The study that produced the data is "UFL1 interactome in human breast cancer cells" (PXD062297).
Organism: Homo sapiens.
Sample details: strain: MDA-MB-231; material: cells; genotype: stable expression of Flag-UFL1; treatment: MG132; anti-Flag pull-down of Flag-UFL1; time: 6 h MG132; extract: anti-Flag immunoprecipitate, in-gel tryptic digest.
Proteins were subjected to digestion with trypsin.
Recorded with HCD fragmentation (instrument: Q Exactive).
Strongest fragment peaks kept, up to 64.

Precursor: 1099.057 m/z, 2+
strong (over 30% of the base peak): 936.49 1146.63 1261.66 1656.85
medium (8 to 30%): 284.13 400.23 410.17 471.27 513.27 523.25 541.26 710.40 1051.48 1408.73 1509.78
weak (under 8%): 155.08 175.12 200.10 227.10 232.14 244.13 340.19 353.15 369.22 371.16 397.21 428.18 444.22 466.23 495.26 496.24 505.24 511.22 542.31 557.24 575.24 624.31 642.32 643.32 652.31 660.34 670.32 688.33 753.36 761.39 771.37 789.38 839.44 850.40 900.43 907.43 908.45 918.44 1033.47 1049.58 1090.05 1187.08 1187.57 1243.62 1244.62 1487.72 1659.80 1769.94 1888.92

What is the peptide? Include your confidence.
{"GSGPEIFTFDPLPEPAAAPAGR": 0.99}

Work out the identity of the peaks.
internal-GP = 155.08; y1 = 175.12; internal-PE = 227.10; y2 = 232.14; internal-GPE = 284.13; internal-PEI = 340.19; internal-SGPE = 371.16; internal-GPEI = 397.21; y4 = 400.23; b5-18 = 410.17; b5 = 428.18; internal-PEPAA = 466.23; y5 = 471.27; internal-FTFD = 511.22; a6 = 513.27; b6-18 = 523.25; b6 = 541.26; y6 = 542.31; a7 = 660.34; b7-18 = 670.32; b7 = 688.33; y8 = 710.40; a8 = 761.39; b8-18 = 771.37; b8 = 789.38; y9 = 839.44; b9-18 = 918.44; y10 = 936.49; b10-18 = 1033.47; y11 = 1049.58; b10 = 1051.48; precursor-18(2+) = 1090.05; y12 = 1146.63; b12-18 = 1243.62; b12-18 iso1 = 1244.62; y13 = 1261.66; y14 = 1408.73; b14 = 1487.72; y15 = 1509.78; y16 = 1656.85; y17 = 1769.94